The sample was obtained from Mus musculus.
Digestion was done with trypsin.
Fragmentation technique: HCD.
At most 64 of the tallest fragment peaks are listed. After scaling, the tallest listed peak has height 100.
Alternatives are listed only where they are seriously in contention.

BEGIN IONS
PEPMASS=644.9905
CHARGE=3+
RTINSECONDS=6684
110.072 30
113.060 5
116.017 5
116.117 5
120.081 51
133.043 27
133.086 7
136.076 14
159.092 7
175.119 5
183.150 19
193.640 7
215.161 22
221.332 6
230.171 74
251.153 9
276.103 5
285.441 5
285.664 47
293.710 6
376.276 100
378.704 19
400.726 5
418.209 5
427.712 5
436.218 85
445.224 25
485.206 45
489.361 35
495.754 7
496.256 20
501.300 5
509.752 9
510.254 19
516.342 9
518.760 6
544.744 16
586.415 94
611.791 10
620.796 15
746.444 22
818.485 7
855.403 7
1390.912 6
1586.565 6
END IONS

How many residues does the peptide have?
It has 11 residues.

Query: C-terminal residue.
That is lysine (K).

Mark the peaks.
120.081 Imm-F, 133.043 Imm-C(cam), 159.092 Imm-W, 193.640 b1^2, 230.171 tag ion, 251.153 b2^2, 285.664 b3-H3PO4^2, 293.710 y3^2, 376.276 y1, 378.704 b4-H3PO4^2, 436.218 b5-H3PO4^2, 485.206 b5^2, 489.361 y2, 501.300 b2, 509.752 b6-H3PO4^2, 586.415 y3, 746.444 y4

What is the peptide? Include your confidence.
* [+229.1629]-RDS[+79.9663]WDFAC[+57.0215]PLK[+229.1629] (0.99)

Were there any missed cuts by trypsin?
Total missed: 1 (after R1).

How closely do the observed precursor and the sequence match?
The calculated m/z equals 644.9863; accordingly, the error equals +6.5 ppm.